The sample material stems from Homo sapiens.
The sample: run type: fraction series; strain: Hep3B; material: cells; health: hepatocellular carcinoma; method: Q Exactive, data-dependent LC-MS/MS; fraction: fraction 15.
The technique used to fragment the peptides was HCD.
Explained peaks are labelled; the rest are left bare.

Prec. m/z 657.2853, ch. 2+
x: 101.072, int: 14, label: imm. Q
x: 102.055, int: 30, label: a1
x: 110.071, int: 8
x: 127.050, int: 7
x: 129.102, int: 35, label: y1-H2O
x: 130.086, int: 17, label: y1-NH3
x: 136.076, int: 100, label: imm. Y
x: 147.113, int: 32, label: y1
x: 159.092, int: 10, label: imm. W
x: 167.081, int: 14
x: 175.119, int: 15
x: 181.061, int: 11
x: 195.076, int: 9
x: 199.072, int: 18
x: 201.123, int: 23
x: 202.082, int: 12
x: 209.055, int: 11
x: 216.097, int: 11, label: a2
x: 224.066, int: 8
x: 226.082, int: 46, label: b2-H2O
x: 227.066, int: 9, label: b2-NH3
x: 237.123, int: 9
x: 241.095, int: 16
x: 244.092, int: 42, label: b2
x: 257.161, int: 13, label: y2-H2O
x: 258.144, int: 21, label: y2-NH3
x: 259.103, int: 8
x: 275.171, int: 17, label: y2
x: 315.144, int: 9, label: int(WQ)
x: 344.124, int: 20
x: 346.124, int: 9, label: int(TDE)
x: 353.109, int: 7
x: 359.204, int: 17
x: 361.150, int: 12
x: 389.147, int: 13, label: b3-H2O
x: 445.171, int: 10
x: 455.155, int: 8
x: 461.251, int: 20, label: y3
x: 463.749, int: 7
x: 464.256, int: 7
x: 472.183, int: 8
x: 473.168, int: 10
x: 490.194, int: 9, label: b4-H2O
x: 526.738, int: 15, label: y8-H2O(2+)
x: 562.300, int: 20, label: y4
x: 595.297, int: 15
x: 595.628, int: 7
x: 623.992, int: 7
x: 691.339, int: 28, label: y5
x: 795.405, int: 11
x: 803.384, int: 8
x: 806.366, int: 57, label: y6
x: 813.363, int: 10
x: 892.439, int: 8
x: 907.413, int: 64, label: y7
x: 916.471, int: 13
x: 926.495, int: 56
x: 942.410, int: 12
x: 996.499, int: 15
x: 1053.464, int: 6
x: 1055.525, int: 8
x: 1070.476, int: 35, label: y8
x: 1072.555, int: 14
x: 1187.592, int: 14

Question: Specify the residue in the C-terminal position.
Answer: Lysine [K].

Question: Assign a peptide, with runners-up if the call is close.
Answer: ENYTDETWQK
How sure: 99%